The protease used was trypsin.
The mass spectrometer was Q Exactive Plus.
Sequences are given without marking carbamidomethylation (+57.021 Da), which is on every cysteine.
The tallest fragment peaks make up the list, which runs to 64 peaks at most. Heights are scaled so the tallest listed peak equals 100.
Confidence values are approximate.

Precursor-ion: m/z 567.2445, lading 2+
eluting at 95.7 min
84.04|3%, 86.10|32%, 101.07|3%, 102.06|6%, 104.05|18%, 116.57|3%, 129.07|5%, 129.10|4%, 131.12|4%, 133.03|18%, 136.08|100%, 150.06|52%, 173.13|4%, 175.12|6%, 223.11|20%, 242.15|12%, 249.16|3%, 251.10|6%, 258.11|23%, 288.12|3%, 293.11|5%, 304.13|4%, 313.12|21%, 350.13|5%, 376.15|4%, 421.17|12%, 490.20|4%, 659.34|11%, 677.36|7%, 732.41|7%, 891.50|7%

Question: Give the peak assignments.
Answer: y1 150.06; y2 313.12; b2 129.07; b3 258.11; b4 421.17; a2 101.07; SY-28 internal 223.11; SY internal 251.10; EY internal 293.11; GEY internal 350.13; imm. E-18 84.04; imm. L/I 86.10; imm. E 102.06; imm. M 104.05; imm. Y 136.08

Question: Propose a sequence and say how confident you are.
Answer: AGEYIEASYM
Posterior probability: 99%

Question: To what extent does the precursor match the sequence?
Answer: m/z calculated: 567.2446. Resulting error: -0.2 ppm.

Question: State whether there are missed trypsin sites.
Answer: Missed cleavages: none.

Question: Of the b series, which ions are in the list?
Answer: b2, b3 and b4.

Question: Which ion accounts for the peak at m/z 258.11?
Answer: mz=258.11; ion=b3; description=the first 3 residues (AGE), charge 1+